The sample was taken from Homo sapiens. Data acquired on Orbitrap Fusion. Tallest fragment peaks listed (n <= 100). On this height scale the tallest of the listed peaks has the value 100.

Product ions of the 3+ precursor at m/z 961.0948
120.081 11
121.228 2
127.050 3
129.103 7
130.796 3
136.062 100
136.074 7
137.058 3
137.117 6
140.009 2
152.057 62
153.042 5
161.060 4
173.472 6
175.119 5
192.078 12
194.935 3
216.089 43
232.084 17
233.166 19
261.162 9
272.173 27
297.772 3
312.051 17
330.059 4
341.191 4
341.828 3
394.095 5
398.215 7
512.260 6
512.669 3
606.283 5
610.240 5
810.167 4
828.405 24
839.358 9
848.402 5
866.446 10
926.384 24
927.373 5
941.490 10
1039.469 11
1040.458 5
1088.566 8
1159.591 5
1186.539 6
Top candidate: IFYGEKQPEDDSSQAFISTQNGS[+79.9663]PR 99%
Calculated mass: 2880.2603 Da
Precursor mass error: +0.8 ppm
Matched intensity: 41%
Backbone bonds with an ion: 9 of 24
Measured neutral mass: 2880.263 Da
Stretches of unproven order: I1-F2, Y3-Q7, P8-A15, T19-Q20, N21-S23
Fragment annotation: F immonium at 120.081, Y immonium at 136.074, y1+ at 175.119, a2+ at 233.166, b2+ at 261.162, y2+ at 272.173, y3-H3PO4+ at 341.191, y4-H3PO4+ at 398.215, y5-H3PO4+ at 512.260, y5+ at 610.240, y8-H3PO4+ at 828.405, y7+ at 839.358, b15++ at 848.402, b7+ at 866.446, y8+ at 926.384, y8+ 13C at 927.373, y9-H3PO4+ at 941.490, y9+ at 1039.469, y9+ 13C at 1040.458, y10-H3PO4+ at 1088.566, y11-H3PO4+ at 1159.591, y10+ at 1186.539